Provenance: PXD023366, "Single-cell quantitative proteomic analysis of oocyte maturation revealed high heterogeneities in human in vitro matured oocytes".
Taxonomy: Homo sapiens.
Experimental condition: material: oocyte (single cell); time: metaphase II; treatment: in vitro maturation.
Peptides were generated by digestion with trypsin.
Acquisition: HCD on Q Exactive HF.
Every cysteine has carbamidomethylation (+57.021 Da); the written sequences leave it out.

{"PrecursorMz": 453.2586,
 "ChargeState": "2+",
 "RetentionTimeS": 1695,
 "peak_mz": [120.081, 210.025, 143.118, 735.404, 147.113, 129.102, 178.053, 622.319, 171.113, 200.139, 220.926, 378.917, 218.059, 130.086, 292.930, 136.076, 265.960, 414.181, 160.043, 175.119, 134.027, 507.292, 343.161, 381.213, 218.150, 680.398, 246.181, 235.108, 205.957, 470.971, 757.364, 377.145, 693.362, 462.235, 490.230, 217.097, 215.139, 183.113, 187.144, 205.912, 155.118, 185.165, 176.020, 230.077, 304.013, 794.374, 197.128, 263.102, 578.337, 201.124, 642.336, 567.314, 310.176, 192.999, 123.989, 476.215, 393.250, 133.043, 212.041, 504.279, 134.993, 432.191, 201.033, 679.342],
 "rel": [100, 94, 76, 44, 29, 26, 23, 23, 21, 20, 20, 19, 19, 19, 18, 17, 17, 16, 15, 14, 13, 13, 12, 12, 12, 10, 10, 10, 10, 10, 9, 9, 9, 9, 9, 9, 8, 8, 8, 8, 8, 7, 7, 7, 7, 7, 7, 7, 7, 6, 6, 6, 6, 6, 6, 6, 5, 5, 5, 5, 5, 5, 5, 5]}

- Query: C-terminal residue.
  That is lysine (K).

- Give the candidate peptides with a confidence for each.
  AVIDNFVK
Confidence in the match: high

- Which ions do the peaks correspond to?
  imm. F	120.081
y1-H2O	129.102
y1-NH3	130.086
a2	143.118
y1	147.113
b2	171.113
y2	246.181
IDN internal	343.161
DNF internal	377.145
b4-H2O	381.213
y3	393.250
DNFV internal	476.215
IDNF internal	490.230
y4	507.292
y5	622.319
y6	735.404

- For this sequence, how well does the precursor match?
  m/z (calc) = 453.2582; error = +0.9 ppm.

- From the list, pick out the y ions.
  y1, y2, y3, y4, y5 and y6.

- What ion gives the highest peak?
  The ion observed at m/z 120.081 is imm. F. It represents the immonium ion of phenylalanine.